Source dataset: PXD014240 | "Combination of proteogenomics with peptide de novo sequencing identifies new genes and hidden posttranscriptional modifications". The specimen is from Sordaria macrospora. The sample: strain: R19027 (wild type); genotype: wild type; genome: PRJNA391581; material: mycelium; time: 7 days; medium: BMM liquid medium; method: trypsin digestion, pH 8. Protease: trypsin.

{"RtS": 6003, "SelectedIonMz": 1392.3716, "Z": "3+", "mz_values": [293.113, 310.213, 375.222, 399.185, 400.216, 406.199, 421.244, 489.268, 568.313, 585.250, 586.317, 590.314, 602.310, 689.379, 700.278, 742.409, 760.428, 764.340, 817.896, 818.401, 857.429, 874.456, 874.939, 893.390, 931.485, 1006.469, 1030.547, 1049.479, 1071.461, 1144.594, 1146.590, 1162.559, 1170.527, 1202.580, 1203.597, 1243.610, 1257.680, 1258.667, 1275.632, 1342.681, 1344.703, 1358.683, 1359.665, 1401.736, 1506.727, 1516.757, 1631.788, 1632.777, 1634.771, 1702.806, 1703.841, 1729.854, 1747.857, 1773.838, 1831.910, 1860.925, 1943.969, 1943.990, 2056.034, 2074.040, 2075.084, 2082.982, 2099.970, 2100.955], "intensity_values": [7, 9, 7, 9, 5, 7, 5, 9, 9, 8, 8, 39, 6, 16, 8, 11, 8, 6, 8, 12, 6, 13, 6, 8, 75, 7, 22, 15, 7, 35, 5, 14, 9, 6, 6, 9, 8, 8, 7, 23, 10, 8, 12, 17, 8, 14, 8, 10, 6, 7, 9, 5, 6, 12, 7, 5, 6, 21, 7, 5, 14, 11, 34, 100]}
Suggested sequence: LASQSVGVDEKEVYELLTIPTEAADDGSLNVGNAVTNDLK
Conf.: confident, 99%
Elemental formula: C179H292N46O68
Calculated mass: 4174.0805 Da
Backbone bonds with an ion: 26 of 39
Protein: Thioredoxin-like fold domain-containing protein (SMACR_05813, A0A8S8ZGF2)
Measured neutral mass: 4174.093 Da
Residues whose order the peaks leave open: L1-Q4, S5-V6, G7-V8, E10-E12, Y14-E15, T18-I19, P20-E22, D38-K40
Annotated peaks:
int YE 293.113
y(3) 375.222
int PTEA 399.185
b(4) 400.216
int YEL 406.199
y(4) 489.268
b(6)-H2O 568.313
int PTEAAD 585.250
b(6) 586.317
y(5) 590.314
y(6) 689.379
b(8) 742.409
y(7) 760.428
b(15)^2 817.896
b(15)^2 iso1 818.401
b(9) 857.429
y(8) 874.456
y(9) 931.485
y(10) 1030.547
y(11) 1144.594
b(12) 1243.610
y(12) 1257.680
b(13) 1342.681
y(13) 1344.703
y(14) 1401.736
y(15) 1516.757
y(16) 1631.788
b(15) 1634.771
y(17) 1702.806
b(16)-H2O 1729.854
b(16) 1747.857
y(18) 1773.838
b(17) 1860.925
y(37)-NH3^2 1943.969
b(18)-H2O 1943.990
b(19) 2075.084
y(21)-H2O 2082.982